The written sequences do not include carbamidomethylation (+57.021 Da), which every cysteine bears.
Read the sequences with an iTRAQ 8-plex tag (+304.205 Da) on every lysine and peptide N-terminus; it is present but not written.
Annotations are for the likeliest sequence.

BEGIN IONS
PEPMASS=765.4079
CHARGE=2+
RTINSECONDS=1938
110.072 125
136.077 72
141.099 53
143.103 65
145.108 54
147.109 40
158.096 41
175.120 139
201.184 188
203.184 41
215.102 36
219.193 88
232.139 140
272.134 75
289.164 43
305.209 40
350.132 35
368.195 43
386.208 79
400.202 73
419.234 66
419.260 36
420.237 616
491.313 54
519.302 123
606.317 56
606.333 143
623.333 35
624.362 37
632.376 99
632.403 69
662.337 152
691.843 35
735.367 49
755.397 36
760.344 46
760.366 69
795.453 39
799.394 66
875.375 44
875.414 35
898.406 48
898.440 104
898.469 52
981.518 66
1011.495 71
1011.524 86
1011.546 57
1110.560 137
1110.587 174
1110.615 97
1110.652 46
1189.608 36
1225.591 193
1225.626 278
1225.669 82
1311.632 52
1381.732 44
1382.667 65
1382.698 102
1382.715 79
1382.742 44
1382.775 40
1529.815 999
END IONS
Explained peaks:
175.120: y1 +R
289.164: y2 +N
606.333: y5 +GFL
735.367: y6 +E
368.195: y6^2
898.440: y7 +Y
1011.524: y8 +L
1110.587: y9 +V
420.237: b1 +D
519.302: b2 +V
632.403: b3 +L
795.453: b4 +Y
981.518: b6 +EG
272.134: y2-NH3
491.313: a2
1529.815: p
350.132: internal YEG
136.077: Imm-Y
Interpretation: DVLYEGFLNR
Confidence in the match: 0.99
Modifications: only the fixed ones | Error: -11.8 ppm | Explained intensity: 46% | Cleavages seen: 8 of 9 | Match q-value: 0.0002 | Residues the ladder does not order: F7-L8

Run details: Sample from Arachis hypogaea. The sample: run type: fraction series; material: shell; extract: high-pH reversed-phase peptide fraction; itraq channels: mixed treatment conditions. The enzyme used for digestion was trypsin. Spectra from TripleTOF 5600.